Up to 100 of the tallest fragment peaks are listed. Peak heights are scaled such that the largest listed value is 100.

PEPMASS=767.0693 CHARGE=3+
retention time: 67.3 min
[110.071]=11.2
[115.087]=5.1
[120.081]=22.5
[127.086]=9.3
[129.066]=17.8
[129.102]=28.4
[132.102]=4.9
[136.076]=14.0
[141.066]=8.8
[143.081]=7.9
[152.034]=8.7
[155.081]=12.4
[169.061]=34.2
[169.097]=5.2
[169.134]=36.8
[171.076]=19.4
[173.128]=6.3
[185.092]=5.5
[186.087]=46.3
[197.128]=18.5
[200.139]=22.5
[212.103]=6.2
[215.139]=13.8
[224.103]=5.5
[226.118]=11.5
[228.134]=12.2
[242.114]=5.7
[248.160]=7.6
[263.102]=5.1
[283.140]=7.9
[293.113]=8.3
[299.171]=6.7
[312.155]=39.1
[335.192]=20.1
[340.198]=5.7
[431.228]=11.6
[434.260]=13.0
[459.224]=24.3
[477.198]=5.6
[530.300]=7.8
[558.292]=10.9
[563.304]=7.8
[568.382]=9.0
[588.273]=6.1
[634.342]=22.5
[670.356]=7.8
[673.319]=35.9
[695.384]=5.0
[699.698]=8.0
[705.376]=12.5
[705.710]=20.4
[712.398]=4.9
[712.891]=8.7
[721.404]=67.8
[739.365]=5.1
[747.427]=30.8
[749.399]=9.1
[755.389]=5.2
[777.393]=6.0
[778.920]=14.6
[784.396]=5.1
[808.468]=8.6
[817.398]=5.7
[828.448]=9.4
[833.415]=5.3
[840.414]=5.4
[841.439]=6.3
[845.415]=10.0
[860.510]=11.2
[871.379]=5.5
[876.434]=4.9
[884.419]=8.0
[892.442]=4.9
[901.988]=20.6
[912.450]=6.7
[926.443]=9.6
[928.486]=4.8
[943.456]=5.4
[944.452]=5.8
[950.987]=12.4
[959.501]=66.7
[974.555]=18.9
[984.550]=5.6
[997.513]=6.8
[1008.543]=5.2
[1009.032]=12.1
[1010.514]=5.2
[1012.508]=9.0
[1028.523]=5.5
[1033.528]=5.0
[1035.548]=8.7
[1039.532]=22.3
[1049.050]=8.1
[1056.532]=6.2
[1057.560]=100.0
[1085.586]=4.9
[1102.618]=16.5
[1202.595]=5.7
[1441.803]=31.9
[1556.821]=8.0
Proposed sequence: GQPVDFVDPNKQNLIAEVSTK
Confidence: confident
Other candidates: nothing close
Mods: none; Chemical formula: C101H163N27O34; Cleavages seen: 16 of 20; Protein match: Carbamoyl-phosphate synthase [ammonia], mitochondrial (CPS1, P31327); Residues: 187-207; Protein's organism: Homo sapiens
Fragment annotation:
immonium F	120.081
y1-H2O	129.102
b2-NH3	169.061
internal-PV-CO	169.134
b2	186.087
internal-PV	197.128
internal-NL-CO	200.139
internal-PN	212.103
internal-QP	226.118
internal-NL	228.134
y2	248.160
internal-DF	263.102
b3	283.140
internal-PVD	312.155
y3	335.192
internal-PNK	340.198
y4	434.260
internal-PVDF	459.224
internal-DFVD	477.198
internal-PVDFV	558.292
y5	563.304
y6	634.342
internal-PVDFVD	673.319
internal-PNKQNL	695.384
y19^3	705.376
y19^3 13C	705.710
y13-H2O^2	712.398
y13-NH3^2	712.891
y13^2	721.404
y7	747.427
y14^2	778.920
y15^2	828.448
y8	860.510
y16^2	901.988
y17-NH3^2	950.987
y17^2	959.501
y9	974.555
y18^2	1009.032
y19-NH3^2	1049.050
y19^2	1057.560
y10-NH3	1085.586
y10	1102.618
y13	1441.803
y14	1556.821

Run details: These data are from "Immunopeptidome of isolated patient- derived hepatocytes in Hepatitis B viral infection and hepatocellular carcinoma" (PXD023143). Derived from Homo sapiens. The sample: extract: HLA-I bound peptides (immunoprecipitation). Digestion: none; peptides measured without protease treatment. Measured on Orbitrap Fusion Lumos (HCD).